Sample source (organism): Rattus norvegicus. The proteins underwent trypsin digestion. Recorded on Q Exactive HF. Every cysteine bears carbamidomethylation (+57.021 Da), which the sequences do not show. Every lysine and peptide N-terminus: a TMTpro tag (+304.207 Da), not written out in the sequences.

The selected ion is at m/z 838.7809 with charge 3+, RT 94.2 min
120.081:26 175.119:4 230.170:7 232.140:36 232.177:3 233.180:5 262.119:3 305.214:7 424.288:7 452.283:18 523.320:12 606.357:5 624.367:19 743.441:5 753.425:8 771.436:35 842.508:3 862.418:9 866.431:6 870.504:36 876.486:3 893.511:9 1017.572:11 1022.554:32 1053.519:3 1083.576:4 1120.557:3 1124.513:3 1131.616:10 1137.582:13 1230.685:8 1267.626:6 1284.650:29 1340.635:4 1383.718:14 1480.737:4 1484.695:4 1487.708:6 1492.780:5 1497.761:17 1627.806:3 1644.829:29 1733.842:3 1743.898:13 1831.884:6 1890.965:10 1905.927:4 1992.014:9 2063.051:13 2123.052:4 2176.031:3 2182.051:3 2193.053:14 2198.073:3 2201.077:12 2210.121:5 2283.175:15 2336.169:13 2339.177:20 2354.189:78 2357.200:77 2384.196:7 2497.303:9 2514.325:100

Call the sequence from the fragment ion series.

Converting the precursor at m/z 838.7809 (3+) to neutral mass gives 2513.321 Da.

In the y series, reading runs from the C-terminus and begins at water plus a proton (19.018):
y1 175.119: +156.101 = R
y2 232.140: +57.021 = G
y ion 893.511: +661.371 = an unassigned stretch
y ion 1022.554: +129.043 = E
y ion 1137.582: +115.028 = D
y ion 1284.650: +147.068 = F
y ion 1383.718: +99.068 = V
y ion 1497.761: +114.043 = N
y ion 1644.829: +147.068 = F
y ion 1743.898: +99.069 = V
y ion 1890.965: +147.067 = F
y ion 1992.014: +101.049 = T
y ion 2063.051: +71.037 = A
From the final y ion to the full peptide (MH+): 451.28 = F with the terminal +304.21

b ions in order from the N-terminus, measured from a proton (1.007):
b1 452.283: +451.276 = F with the terminal +304.21
b2 523.320: +71.037 = A
b3 624.367: +101.047 = T
b4 771.436: +147.069 = F
b5 870.504: +99.068 = V
b6 1017.572: +147.068 = F
b7 1131.616: +114.044 = N
b8 1230.685: +99.069 = V
b10 1492.780: +262.095 = tentatively D + F, or M + M, order unknown
b ion 2283.175: +790.395 = an unassigned stretch
Last b ion to MH+ minus water: 213.14 = an unassigned stretch

From these steps alone: FATFVFNVFDE<661.371>GR.

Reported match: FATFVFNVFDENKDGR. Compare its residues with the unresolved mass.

NK[TMTpro]D weighs 661.372, for the gap of 661.371.
Whole peptide: calculated 2513.320 Da, measured 2513.321.

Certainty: 0.99
Ion assignments:
120.08,imm(F)
175.12,y1
232.14,y2
262.12,FN internal
305.21,intact tag
424.29,a1
452.28,b1
523.32,b2
606.36,b3-18
624.37,b3
743.44,a4
753.43,b4-18
771.44,b4
842.51,a5
870.50,b5
876.49,y5-17
893.51,y5
1017.57,b6
1022.55,y6
1120.56,y7-17
1131.62,b7
1137.58,y7
1230.69,b8
1267.63,y8-17
1284.65,y8
1383.72,y9
1480.74,y10-17
1492.78,b10
1497.76,y10
1627.81,y11-17
1644.83,y11
1743.90,y12
1890.97,y13
1992.01,y14
2063.05,y15
2283.18,b14
2514.33,precursor